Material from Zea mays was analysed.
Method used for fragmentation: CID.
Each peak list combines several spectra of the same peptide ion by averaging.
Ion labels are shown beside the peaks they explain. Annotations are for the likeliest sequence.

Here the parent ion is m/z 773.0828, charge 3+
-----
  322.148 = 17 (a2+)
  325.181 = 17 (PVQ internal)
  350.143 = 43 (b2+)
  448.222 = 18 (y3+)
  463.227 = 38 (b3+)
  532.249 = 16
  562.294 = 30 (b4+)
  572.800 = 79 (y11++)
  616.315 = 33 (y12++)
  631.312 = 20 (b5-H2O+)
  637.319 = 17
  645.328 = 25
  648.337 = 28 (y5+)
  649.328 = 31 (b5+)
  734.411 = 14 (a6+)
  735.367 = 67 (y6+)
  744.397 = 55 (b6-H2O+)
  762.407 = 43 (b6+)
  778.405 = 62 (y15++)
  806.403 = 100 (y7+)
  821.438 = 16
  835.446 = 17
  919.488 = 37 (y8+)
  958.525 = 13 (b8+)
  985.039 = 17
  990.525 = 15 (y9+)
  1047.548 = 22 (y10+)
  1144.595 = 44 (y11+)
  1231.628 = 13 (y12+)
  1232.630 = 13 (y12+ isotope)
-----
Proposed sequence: YWIVSLPVQSPGAIASSLWSR (99%)
Modified residues: none
Chemical formula: C109H165N27O29
Theoretical neutral mass: 2316.2267 Da
Share of listed intensity explained: 89%
Bond coverage: 15 of 20
Order not shown by the fragments: Y1-W2, P7-V8, S17-L18, W19-R21